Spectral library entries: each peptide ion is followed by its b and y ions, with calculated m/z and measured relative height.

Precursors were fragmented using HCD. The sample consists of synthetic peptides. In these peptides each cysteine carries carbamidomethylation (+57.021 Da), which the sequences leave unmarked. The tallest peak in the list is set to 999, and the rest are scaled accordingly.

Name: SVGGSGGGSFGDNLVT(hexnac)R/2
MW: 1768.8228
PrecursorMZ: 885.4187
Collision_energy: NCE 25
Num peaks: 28
175.119 450 y1
187.108 679 b2
244.129 170 b3
301.151 300 b4
388.183 440 b5
445.204 220 b6
479.246 869 y2
502.226 200 b7
559.247 230 b8
578.314 509 y3
646.279 280 b9
792.368 60 y15++
793.348 320 b10
805.441 290 y5
850.369 50 b11
920.468 80 y6
965.396 350 b12
977.490 999 y7
1079.439 80 b13
1124.558 619 y8
1192.523 300 b14
1211.590 320 y9
1268.612 430 y10
1291.591 370 b15
1325.633 480 y11
1382.655 609 y12
1469.687 220 y13
1583.730 170 y15

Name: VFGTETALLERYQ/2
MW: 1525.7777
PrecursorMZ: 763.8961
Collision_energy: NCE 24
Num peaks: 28
147.076 270 y1
247.144 829 b2
304.166 280 b3
310.140 160 y2
405.213 200 b4
466.241 380 y3
534.256 250 b5
595.283 629 y4
609.330 350 b11++
612.317 20 y10++
635.304 120 b6
640.828 80 y11++
690.862 260 b12++
706.341 340 b7
708.367 929 y5
714.362 210 y12++
819.425 220 b8
821.452 769 y6
892.489 539 y7
932.509 130 b9
993.536 739 y8
1061.551 70 b10
1122.579 440 y9
1217.652 190 b11
1223.627 190 y10
1280.648 999 y11
1380.716 130 b12
1427.717 70 y12

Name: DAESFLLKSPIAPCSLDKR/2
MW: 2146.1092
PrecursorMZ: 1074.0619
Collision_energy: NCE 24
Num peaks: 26
175.119 250 y1
303.214 999 y2
316.114 40 b3
550.214 90 b5
622.327 50 y11++
663.298 420 b6
686.374 80 y12++
742.916 110 y13++
776.383 380 b7
799.458 110 y14++
872.993 60 y15++
875.440 320 y7
904.477 130 b8
916.509 140 y16++
946.477 180 y8
991.509 519 b9
1016.548 280 y18++
1059.562 70 y9
1156.614 879 y10
1201.646 90 b11
1243.646 969 y11
1272.683 170 b12
1371.741 360 y12
1484.825 130 y13
1844.910 300 b17
1973.005 90 b18

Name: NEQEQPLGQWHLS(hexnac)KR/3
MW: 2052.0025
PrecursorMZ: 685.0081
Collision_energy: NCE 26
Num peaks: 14
175.119 20 y1
244.093 220 b2
372.151 160 b3
501.194 120 b4
515.277 40 y6++
607.817 90 y8++
629.253 60 b5
664.359 30 y9++
706.409 20 y4
712.886 999 y10++
776.915 220 y11++
841.436 420 y12++
905.466 430 y13++
1029.548 20 y6

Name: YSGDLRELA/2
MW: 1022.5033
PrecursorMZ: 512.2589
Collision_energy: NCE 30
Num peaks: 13
203.139 40 y2
251.103 330 b2
411.193 40 b7++
423.151 40 b4
467.735 20 b8++
488.283 70 y4
601.367 500 y5
692.336 20 b6
716.394 70 y6
773.415 989 y7
821.379 110 b7
860.447 999 y8
934.463 20 b8

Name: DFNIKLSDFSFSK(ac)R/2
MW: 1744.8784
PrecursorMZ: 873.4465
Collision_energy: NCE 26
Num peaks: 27
175.119 80 y1
263.103 130 b2
345.224 50 y2
377.146 729 b3
432.257 80 y3
490.230 280 b4
579.325 60 y4
618.325 50 b5
628.835 350 y10++
666.357 110 y5
685.377 150 y11++
731.409 310 b6
742.399 250 y12++
813.425 350 y6
815.933 380 y13++
818.441 80 b7
928.452 180 y7
933.468 160 b8
1015.484 869 y8
1080.536 30 b9
1128.568 999 y9
1167.568 10 b10
1256.663 609 y10
1314.636 10 b11
1369.747 60 y11
1401.668 10 b12
1571.774 10 b13

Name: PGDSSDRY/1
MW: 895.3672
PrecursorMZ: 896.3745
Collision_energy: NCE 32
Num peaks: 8
270.108 70 b3
338.182 549 y2
357.140 50 b4
559.199 110 b6
627.273 999 y5
715.301 180 b7
742.300 80 y6
799.322 30 y7

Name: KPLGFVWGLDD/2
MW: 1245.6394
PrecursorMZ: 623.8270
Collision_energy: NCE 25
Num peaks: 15
134.045 210 y1
226.155 220 b2
249.072 769 y2
362.156 60 y3
419.177 150 y4
499.795 160 b9++
543.329 200 b5
557.308 999 b10++
605.257 370 y5
642.397 460 b6
704.325 80 y6
828.477 420 b7
885.498 230 b8
998.582 430 b9
1021.499 200 y9

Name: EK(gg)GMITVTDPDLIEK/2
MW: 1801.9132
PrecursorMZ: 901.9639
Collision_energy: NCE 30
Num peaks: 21
147.113 70 y1
276.155 150 y2
372.188 260 b2
389.239 110 y3
429.209 90 b3
502.324 170 y4
560.250 70 b4
673.334 110 b5
714.403 999 y6
774.381 50 b6
829.430 150 y7
837.443 100 y14++
873.450 70 b7
930.478 410 y8
1029.546 200 y9
1089.525 60 b9
1130.594 749 y10
1243.678 330 y11
1374.719 80 y12
1414.688 30 b12
1431.740 280 y13

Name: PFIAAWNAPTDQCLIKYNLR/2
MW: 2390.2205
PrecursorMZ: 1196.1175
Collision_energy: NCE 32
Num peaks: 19
175.119 82 y1
245.128 463 b2
358.213 309 b3
402.246 93 y3
429.250 330 b4
500.287 350 b5
565.309 247 y4
686.366 134 b6
693.404 206 y5
760.898 62 y12++
800.409 124 b7
806.488 72 y6
871.446 144 b8
1079.603 72 y8
1207.662 402 y9
1520.789 999 y12
1591.826 350 y13
1705.869 360 y14
1891.948 72 y15

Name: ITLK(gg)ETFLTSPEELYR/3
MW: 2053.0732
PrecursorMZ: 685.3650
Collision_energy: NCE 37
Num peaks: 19
175.119 220 y1
215.139 170 b2
338.182 80 y2
403.706 280 y6++
447.222 30 y7++
451.266 180 y3
570.361 20 b4
580.309 350 y4
699.404 30 b5
709.352 350 y5
800.451 50 b6
806.404 999 y6
893.436 460 y7
947.520 100 b7
994.484 500 y8
1107.568 110 y9
1254.636 40 y10
1355.684 40 y11
1484.727 20 y12

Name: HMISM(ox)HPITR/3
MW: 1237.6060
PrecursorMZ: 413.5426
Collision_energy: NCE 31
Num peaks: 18
175.119 120 y1
243.655 340 y4++
269.107 240 b2
276.167 120 y2
312.185 100 y5++
377.162 20 b6++
382.191 100 b3
389.251 180 y3
429.219 40 y7++
469.223 50 b4
485.761 30 y8++
486.303 999 y4
551.281 10 y9++
616.258 70 b5
623.362 120 y5
753.317 10 b6
770.398 10 y6
857.430 30 y7

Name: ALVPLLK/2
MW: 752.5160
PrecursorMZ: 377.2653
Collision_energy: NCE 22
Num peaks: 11
147.113 30 y1
185.128 609 b2
235.670 40 y4++
260.197 80 y2
284.197 100 b3
285.205 90 y5++
341.747 20 y6++
373.281 30 y3
470.334 929 y4
569.402 999 y5
682.486 90 y6

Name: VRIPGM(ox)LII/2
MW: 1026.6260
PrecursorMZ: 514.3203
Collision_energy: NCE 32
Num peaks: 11
132.102 110 y1
245.186 110 y2
256.177 50 b2
335.689 789 b6++
369.261 60 b3
392.231 210 b7++
448.773 10 b8++
523.335 210 b5
670.370 929 b6
783.455 999 b7
896.539 130 b8